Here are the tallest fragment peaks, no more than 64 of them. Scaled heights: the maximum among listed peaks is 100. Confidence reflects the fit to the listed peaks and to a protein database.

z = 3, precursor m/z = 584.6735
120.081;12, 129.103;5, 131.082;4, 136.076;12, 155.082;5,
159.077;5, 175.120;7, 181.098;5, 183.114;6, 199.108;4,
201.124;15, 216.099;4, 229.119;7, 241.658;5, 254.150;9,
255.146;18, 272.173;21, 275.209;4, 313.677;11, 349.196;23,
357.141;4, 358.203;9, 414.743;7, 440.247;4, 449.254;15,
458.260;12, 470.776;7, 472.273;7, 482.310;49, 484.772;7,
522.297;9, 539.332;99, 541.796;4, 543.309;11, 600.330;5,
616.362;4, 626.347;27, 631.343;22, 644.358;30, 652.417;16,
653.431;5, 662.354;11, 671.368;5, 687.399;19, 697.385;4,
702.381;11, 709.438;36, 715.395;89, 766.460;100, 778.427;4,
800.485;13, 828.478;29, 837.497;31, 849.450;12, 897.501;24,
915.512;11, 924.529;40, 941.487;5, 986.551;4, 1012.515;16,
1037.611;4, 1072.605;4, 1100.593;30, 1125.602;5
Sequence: RLAMATALSAGGLGPLPR
Match confidence: 0.99
Formula: C76H134N24O21S | Calculated monoisotopic mass: 1750.9876 Da | Precursor mass error: +6.3 ppm | Bonds covered: 13 of 17
Annotation: y1 175.12; y2 272.17; y4 482.31; y4^2+ 241.66; y5 539.33; y6 652.42; y7 709.44; y8 766.46; y9 837.50; y10 924.53; y11 1037.61; b4 472.27; b5 543.31; b6 644.36; b7 715.40; b7^2+ 358.20; b8 828.48; b8^2+ 414.74; b9 915.51; b9^2+ 458.26; b10 986.55; b12 1100.59; y2-NH3 255.15; b6-H2O 626.35; b6-H2O^2+ 313.68; b7-H2O 697.39; b7-H2O^2+ 349.20; b9-H2O 897.50; b9-H2O^2+ 449.25; b10-H2O^2+ 484.77; b12-H2O^2+ 541.80; a6 616.36; a7 687.40; a8 800.49; int. SA-CO 131.08; int. GP 155.08; int. SA 159.08; int. LS-H2O 183.11; int. LS 201.12; int. SAG 216.10

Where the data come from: The origin of the sample is Homo sapiens. Fragmentation technique: HCD.